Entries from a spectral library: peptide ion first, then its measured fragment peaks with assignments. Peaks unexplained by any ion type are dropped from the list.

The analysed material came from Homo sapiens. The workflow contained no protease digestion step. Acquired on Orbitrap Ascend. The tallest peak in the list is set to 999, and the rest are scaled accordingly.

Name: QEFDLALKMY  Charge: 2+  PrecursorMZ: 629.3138
120.081 999 imm. F
136.076 419 imm. Y
182.081 376 y1+
230.114 209 a2+
240.099 141 b2-H2O+
241.082 258 b2-NH3+
258.109 127 b2+
313.121 344 y2+
388.152 130 b3-NH3+
405.178 121 b3+
441.217 355 y3+
502.190 166 b4-H2O+
503.179 358 b4-NH3+
529.772 202 b9-H2O++
554.301 215 y4+
615.280 167 b5-H2O+
616.262 213 b5-NH3+
625.338 214 y5+
686.315 378 b6-H2O+
687.306 350 b6-NH3+
738.424 141 y6+
799.397 564 b7-H2O+
853.451 158 y7+
927.491 153 b8-H2O+
Confidence: high, 99%

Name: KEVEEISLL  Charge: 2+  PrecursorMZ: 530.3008
132.102 317 y1+
240.134 48 b2-H2O+
245.186 218 y2+
258.145 52 b2+
357.215 110 b3+
399.205 178 b7-H2O++
408.211 92 b7++
486.254 46 b4+
615.298 262 b5+
728.384 360 b6+
787.418 122 a7+
797.404 999 b7-H2O+
815.415 881 b7+
900.505 64 a8+
910.487 119 b8-H2O+
928.500 902 b8+
Confidence: high, 99%

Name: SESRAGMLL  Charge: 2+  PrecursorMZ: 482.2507
132.102 174 y1+
189.087 126 a2+
217.082 105 b2+
245.186 126 y2+
588.272 78 b6+
691.321 212 a7+
719.315 999 b7+
747.425 336 y7+
804.403 508 a8+
832.400 721 b8+
Confidence: high, 99%

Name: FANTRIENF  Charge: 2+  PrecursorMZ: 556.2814
120.081 999 imm. F
166.086 141 y1+
191.118 283 a2+
219.113 81 b2+
263.103 52 y2-NH3+
280.129 86 y2+
315.146 67 b3-H2O+
316.128 52 b3-NH3+
333.156 45 b3+
357.175 46 int(IEN)
547.764 45 parent-NH3++
678.356 49 y5+
779.408 88 y6+
832.438 268 b7+
893.449 722 y7+
946.475 241 b8+
947.460 309 y8-NH3+
964.490 371 y8+
Confidence: high, 99%